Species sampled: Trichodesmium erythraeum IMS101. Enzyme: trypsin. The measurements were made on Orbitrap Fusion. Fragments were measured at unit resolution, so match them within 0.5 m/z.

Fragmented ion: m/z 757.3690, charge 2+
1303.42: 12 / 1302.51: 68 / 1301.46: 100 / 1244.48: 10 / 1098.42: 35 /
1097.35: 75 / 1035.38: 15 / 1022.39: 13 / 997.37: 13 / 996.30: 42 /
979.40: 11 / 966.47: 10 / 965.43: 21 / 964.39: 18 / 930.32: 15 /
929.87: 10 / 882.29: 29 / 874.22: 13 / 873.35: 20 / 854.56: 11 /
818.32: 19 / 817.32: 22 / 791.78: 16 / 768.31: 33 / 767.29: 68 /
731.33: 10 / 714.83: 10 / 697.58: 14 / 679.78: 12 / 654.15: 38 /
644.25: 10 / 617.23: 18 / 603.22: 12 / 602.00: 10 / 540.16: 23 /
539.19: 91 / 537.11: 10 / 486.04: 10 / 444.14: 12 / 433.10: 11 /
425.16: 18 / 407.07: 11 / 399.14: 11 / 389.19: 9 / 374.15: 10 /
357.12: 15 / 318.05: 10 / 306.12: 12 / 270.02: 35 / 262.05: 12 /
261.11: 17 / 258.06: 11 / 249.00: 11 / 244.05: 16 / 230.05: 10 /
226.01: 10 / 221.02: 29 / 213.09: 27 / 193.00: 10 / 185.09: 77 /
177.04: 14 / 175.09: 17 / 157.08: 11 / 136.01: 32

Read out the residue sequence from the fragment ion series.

The precursor, m/z 757.3690 with charge state 2+, has neutral mass 1512.723 Da.

y series from the C-terminal end, starting value H2O + H+ (19.018):
y1 175.09: +156.07 = R
y2 262.05: +86.96 = S
y3 425.16: +163.11 = Y
y4 539.19: +114.03 = N
y5 654.15: +114.96 = D
y6 767.29: +113.14 = L/I
y7 882.29: +115.00 = D
y8 996.30: +114.01 = N
y9 1097.35: +101.05 = T
y10 1244.48: +147.13 = F
y11 1301.46: +56.98 = G
The whole peptide (MH+) lies 212.27 above the last y ion, matching perhaps D + P, or L/I + V (order unknown)

b series, read from the N-terminus, starting from a proton (1.007):
b2 213.09: +212.08 = perhaps D + P, or L/I + V (order unknown)
b3 270.02: +56.93 = G

What the steps support is <gap 212.08>GFTNDLDNYSR; they leave the rest open. L = Leu or Ile.

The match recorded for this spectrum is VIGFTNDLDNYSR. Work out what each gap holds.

212.08 Da is VI, whose residues add up to 212.152.
Calculated mass 1512.721 Da; observed 1512.723 Da.

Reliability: 0.99
Peak assignments: imm. Y (136.01), y1-H2O (157.08), y1 (175.09), a2 (185.09), b2 (213.09), y2-H2O (244.05), y2 (262.05), b3 (270.02), a4 (389.19), b4-H2O (399.14), y3-H2O (407.07), y3 (425.16), y4 (539.19), y4+i (540.16), y5 (654.15), y6 (767.29), y6+i (768.31), y7 (882.29), y8 (996.30), y8+i (997.37), y9 (1097.35), y9+i (1098.42), y10 (1244.48), y11 (1301.46), y11+i (1302.51)